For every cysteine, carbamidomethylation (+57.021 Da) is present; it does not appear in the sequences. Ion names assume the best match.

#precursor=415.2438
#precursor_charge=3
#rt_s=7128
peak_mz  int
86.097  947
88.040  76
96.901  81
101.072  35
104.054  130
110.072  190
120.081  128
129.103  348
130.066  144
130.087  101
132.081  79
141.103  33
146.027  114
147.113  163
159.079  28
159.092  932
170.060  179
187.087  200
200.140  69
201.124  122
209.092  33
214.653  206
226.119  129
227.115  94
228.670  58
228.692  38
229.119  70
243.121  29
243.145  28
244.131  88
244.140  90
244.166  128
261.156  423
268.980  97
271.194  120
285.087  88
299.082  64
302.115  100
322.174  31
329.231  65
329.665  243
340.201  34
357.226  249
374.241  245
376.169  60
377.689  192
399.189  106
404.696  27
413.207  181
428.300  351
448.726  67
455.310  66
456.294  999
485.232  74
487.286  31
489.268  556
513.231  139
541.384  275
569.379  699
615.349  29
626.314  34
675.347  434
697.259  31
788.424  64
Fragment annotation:
- 147.113: y1 +K
- 261.156: y2 +N
- 374.241: y3 +I
- 489.268: y4 +D
- 675.347: y5 +W
- 788.424: y6 +L
- 244.140: b2 +SR
- 357.226: b3 +L
- 456.294: b4 +V
- 569.379: b5 +L
- 129.103: y1-H2O
- 130.087: y1-NH3
- 243.145: y2-H2O
- 244.131: y2-NH3
- 329.665: y5-NH3²⁺
- 227.115: b2-NH3
- 340.201: b3-NH3
- 329.231: a3
- 428.300: a4
- 541.384: a5
- 201.124: int(DI-CO)
- 229.119: int(DI)
- 302.115: int(WD)
- 86.097: Imm-L/I
- 88.040: Imm-D
- 159.092: Imm-W
Top candidate: SRLVLWDINK
Confidence: 99%
Mods: none
Elemental formula: C57H94N16O15
Explained intensity: 69%
Cleavages seen: 8 of 9
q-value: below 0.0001
Organism: Mus musculus
Neutral mass: 1242.710 Da
Residues the ladder does not order: S1-R2

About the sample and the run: The material is from Mus musculus. Conditions of this sample: material: primary hepatocytes; genotype: liver-specific Cluh knockout. Proteins were digested with trypsin. Note that the data were acquired on Q Exactive with HCD fragmentation.